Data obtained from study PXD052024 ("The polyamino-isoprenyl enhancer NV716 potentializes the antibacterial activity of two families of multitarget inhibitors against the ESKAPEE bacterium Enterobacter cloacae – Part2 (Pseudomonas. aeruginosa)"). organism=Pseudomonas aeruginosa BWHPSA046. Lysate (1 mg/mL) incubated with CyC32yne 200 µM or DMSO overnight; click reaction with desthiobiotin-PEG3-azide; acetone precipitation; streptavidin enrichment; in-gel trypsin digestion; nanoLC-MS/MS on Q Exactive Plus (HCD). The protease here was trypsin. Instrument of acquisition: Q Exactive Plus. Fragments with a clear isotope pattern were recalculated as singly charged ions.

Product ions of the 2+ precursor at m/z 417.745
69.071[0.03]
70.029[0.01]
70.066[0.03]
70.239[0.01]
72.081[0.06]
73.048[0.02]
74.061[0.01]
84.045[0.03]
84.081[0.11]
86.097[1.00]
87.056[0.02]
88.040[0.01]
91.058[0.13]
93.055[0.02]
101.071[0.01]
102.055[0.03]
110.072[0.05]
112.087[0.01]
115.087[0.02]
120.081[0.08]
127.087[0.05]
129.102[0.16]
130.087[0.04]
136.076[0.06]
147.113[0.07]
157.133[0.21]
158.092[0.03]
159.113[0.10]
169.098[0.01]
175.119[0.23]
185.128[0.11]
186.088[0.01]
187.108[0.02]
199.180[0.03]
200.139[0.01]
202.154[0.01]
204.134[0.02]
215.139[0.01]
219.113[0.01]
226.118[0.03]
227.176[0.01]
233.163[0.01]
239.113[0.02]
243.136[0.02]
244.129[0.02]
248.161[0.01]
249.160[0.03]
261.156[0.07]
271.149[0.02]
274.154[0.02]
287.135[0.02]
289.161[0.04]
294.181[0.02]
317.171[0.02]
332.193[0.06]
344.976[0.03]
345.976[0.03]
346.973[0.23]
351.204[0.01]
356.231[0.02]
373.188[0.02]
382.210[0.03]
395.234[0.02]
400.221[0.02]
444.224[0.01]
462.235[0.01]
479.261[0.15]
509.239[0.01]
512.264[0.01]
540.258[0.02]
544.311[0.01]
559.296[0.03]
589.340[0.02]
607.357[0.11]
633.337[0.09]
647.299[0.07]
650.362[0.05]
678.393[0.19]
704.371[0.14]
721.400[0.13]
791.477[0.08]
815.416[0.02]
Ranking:
  IAK(carb)FANK | 90%
PTMs: carbamylation on K3; Chemical formula: C38H63N11O10; Calculated monoisotopic mass: 833.4759 Da; Cleavages seen: 6 of 6; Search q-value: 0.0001; Species: Pseudomonas aeruginosa; Precursor neutral mass: 833.475 Da
Annotated peaks: 86.097 (immonium L/I); 157.133 (a2); 129.102 (y1-H2O); 479.261 (y4); 704.371 (y6-NH3); 721.400 (y6); 185.128 (b2); 84.081 (immonium K-NH3); 633.337 (y5-NH3); 120.081 (immonium F); 147.113 (y1); 261.156 (y2); 332.193 (y3); 650.362 (y5); 130.087 (y1-NH3); 158.092 (internal-AN-CO); 356.231 (b3); 317.171 (y5-NH3(2+)); 87.056 (immonium N); 244.129 (y2-NH3); 186.088 (internal-AN); 462.235 (y4-NH3); 219.113 (internal-FA)